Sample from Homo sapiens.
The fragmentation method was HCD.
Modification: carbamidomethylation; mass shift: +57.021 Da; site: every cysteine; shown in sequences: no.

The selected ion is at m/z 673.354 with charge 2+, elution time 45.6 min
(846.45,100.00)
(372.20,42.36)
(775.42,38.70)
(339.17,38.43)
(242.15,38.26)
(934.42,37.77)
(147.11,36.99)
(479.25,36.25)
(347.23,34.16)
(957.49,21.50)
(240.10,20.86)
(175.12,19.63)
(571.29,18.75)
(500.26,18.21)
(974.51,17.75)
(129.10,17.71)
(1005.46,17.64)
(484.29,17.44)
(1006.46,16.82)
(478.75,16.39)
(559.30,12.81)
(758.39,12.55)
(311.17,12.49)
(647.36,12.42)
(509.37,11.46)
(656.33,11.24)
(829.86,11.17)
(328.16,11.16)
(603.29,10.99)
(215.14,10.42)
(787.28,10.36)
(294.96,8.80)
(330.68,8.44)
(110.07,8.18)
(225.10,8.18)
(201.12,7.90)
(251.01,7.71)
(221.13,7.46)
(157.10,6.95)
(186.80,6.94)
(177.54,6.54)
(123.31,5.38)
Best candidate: (pyro)-QFLQAQYHSLK
Probability: 99%
Elemental formula: C63H92N16O17
Calculated monoisotopic mass: 1344.6826 Da
Matched intensity: 58%
Measured neutral mass: 1344.693 Da
Residues the ladder does not order: Q1-L3, S9-L10
Peak labels:
(846.45,100.00) y(7)
(372.20,42.36) b(3)
(775.42,38.70) y(6)
(339.17,38.43) unknown
(242.15,38.26) int. LQ
(934.42,37.77) unknown
(147.11,36.99) y(1)
(479.25,36.25) unknown
(347.23,34.16) y(3)
(957.49,21.50) y(8)-NH3
(240.10,20.86) unknown
(175.12,19.63) unknown
(571.29,18.75) b(5)
(500.26,18.21) b(4)
(974.51,17.75) y(8)
(129.10,17.71) y(1)-H2O
(1005.46,17.64) unknown
(484.29,17.44) y(4)
(1006.46,16.82) unknown
(478.75,16.39) y(8)-H2O++
(559.30,12.81) unknown
(758.39,12.55) y(6)-NH3
(311.17,12.49) unknown
(647.36,12.42) y(5)
(509.37,11.46) unknown
(656.33,11.24) unknown
(829.86,11.17) unknown
(328.16,11.16) int. QAQ
(603.29,10.99) unknown
(215.14,10.42) unknown
(787.28,10.36) unknown
(294.96,8.80) unknown
(330.68,8.44) unknown
(110.07,8.18) imm(H)
(225.10,8.18) unknown
(201.12,7.90) int. SL
(251.01,7.71) unknown
(221.13,7.46) unknown
(157.10,6.95) unknown
(186.80,6.94) unknown
(177.54,6.54) unknown
(123.31,5.38) unknown